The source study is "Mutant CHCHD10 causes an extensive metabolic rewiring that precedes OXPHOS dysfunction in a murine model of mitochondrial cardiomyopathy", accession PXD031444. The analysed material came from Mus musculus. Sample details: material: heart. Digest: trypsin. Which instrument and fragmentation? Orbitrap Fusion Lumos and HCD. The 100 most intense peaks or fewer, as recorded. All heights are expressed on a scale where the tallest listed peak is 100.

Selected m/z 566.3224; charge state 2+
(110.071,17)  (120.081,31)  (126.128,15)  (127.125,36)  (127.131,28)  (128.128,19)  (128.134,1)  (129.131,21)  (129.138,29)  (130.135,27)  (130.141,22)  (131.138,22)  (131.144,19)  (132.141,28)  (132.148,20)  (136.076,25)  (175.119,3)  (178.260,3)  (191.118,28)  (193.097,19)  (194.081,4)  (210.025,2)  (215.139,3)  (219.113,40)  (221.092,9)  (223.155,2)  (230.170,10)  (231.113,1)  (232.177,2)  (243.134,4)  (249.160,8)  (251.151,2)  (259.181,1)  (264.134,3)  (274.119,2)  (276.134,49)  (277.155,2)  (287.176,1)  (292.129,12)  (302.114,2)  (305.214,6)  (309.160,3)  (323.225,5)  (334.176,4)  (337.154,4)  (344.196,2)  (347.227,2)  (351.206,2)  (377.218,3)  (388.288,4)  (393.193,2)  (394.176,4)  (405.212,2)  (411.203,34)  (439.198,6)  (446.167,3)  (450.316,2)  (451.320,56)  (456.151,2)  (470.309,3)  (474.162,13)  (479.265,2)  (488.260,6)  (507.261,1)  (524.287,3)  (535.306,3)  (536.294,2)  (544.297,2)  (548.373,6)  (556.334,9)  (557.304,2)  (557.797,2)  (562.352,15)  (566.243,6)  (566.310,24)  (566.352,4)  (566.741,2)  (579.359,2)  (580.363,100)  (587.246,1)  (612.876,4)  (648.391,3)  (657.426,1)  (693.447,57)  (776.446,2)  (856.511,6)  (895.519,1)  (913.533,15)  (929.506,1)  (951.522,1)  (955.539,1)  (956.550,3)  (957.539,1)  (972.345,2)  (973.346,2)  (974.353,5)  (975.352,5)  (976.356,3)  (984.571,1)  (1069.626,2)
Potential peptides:
* FAGYIEK(tmtpro) (99%)
Monoisotopic mass: 1130.6297 Da
Error: +0.5 ppm
Matched intensity: 79%
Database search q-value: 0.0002
Source protein: Neurofilament medium polypeptide (Nefm, P08553)
Residues: 110-116
Organism: Mus musculus
Neutral mass: 1130.630 Da
Annotated peaks: y1 451.320, y2 580.363, y3 693.447, y4 856.511, y5 913.533, y6 984.571, b2 219.113, b3 276.134, b4 439.198, y2-H2O 562.352, y5-H2O 895.519, a2 191.118, a4 411.203, int(GY-CO) 193.097, int(IE-CO) 215.139, int(GY) 221.092, int(IE) 243.134, int(YI-CO) 249.160, int(YI) 277.155, int(AGY) 292.129, int(GYI) 334.176, int(AGYI) 405.212, imm F 120.081, imm Y 136.076, tag ion 305.214, tag reporter 126.128, tag reporter 127.125, tag reporter 127.131, tag reporter 128.128, tag reporter 128.134, tag reporter 129.131, tag reporter 129.138, tag reporter 130.135, tag reporter 130.141, tag reporter 131.138, tag reporter 131.144, tag reporter 132.141, tag reporter 132.148